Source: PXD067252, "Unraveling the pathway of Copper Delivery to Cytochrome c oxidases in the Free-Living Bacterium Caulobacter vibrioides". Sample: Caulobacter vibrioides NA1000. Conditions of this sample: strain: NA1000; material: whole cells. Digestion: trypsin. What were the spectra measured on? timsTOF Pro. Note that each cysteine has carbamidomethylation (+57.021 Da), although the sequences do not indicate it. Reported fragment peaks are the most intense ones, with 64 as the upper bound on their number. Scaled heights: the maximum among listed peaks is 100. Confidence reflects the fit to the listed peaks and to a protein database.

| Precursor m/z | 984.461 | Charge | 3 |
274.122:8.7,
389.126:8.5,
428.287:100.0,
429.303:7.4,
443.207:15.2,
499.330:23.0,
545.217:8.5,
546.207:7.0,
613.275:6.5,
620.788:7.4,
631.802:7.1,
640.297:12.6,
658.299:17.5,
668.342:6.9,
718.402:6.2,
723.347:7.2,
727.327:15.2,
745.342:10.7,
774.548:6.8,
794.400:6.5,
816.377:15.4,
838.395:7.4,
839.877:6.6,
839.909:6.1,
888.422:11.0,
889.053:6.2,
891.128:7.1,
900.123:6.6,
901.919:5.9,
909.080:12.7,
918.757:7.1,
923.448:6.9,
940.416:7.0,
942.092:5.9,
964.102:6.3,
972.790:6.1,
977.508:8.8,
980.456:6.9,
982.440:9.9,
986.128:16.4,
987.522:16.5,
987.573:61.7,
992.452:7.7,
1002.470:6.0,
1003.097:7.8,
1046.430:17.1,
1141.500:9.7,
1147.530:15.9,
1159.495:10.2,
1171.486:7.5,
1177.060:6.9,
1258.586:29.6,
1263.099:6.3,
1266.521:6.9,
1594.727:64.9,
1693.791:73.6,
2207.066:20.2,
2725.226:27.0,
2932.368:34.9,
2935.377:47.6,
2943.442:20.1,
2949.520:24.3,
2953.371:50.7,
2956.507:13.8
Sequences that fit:
* VNDDTLSADDLVVSN(deam)GSCTTNCLAPIAK (85%)
* anything else (15%)
Molecular formula: C120H199N33O49S2
Cleavages seen: 11 of 27
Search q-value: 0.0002
Taxon: Caulobacter vibrioides
Precursor neutral mass: 2950.361 Da
Order not shown by the fragments: V1-T5, S14-T19, T20-L23, P25-K28
Assigned peaks:
internal CL	274.122
y4	428.287
y5	499.330
b5	545.217
b6-H2O	640.297
b6	658.299
b7-H2O	727.327
b7	745.342
b8	816.377
y16-H2O^2	838.395
y17-NH3^2	888.422
y9	987.522
y19-NH3^2	1002.470
b10	1046.430
b11-H2O	1141.500
y22^2	1147.530
b11	1159.495
b12	1258.586
y15	1594.727
y16	1693.791
y21	2207.066